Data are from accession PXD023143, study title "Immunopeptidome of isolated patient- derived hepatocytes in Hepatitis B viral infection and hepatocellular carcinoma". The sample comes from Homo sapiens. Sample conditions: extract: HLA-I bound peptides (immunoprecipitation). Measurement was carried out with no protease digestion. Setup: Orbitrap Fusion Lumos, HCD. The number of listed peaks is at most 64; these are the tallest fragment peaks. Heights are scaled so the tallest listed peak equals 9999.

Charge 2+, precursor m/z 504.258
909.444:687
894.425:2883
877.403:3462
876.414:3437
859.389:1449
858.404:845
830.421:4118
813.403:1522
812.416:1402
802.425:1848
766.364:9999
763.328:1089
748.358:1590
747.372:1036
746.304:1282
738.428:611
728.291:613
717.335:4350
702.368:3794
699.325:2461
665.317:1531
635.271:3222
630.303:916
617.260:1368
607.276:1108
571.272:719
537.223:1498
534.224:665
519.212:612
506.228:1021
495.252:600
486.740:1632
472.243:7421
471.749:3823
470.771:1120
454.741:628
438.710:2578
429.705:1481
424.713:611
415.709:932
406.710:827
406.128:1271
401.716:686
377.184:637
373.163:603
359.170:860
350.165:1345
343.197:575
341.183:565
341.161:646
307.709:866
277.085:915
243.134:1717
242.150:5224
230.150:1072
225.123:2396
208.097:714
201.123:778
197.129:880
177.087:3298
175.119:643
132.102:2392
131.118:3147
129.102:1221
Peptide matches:
1. IQTKM(ox)EEI 98%
PTMs: oxidation on M5 | Theoretical neutral mass: 1006.5005 Da | Cleavages seen: 6 of 7 | Observed mass: 1006.501 Da | Order not fixed by the main ion series: M5-E6
Fragment matches:
132.102 y1+
225.123 b2-NH3+
242.150 b2+
243.134 y2-H2O+
343.197 b3+
377.184 int(TKM(ox))
406.128 int(M(ox)EE)
429.705 b7-H2O++
438.710 b7++
495.252 precursor-H2O++
506.228 int(TKM(ox)E)
519.212 y4-H2O+
534.224 int(KM(ox)EE)
537.223 y4+
665.317 y5+
702.368 y6-CH4SO+
747.372 b6+
748.358 y6-H2O+
766.364 y6+
812.416 b7-CH4SO+
830.421 y7-CH4SO+
858.404 b7-H2O+
859.389 b7-NH3+
876.414 b7+
877.403 y7-NH3+
894.425 y7+